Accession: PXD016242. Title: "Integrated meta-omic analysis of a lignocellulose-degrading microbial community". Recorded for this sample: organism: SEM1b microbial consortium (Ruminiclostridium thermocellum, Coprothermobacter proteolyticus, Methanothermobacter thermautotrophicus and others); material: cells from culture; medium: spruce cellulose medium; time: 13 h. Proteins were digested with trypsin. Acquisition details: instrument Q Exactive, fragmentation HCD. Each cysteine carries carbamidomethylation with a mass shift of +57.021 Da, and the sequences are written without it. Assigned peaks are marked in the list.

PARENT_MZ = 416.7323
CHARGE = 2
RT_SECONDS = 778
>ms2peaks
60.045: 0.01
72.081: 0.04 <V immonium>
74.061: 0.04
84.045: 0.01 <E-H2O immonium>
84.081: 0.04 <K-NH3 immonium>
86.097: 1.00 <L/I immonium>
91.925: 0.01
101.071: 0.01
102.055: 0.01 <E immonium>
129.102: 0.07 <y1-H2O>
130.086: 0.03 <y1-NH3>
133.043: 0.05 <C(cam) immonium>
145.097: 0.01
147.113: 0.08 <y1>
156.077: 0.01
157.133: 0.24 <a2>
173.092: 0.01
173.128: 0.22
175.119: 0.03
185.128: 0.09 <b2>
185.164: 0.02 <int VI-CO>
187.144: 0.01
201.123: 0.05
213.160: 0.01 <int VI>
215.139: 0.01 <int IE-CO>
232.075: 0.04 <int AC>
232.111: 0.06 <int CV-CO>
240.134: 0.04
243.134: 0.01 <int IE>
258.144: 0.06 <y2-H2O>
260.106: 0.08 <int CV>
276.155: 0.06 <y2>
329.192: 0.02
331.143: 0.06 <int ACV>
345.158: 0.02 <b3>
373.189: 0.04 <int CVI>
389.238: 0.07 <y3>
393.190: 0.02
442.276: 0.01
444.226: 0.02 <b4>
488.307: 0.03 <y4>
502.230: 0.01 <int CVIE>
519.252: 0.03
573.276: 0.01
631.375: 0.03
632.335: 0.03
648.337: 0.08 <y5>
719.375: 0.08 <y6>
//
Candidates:
  LACVIEK (0.99)
Modified residues: only the fixed ones
Elemental formula: C36H65N9O11S
Calculated monoisotopic mass: 831.4524 Da
Bond coverage: 6 of 6
Order not shown by the fragments: none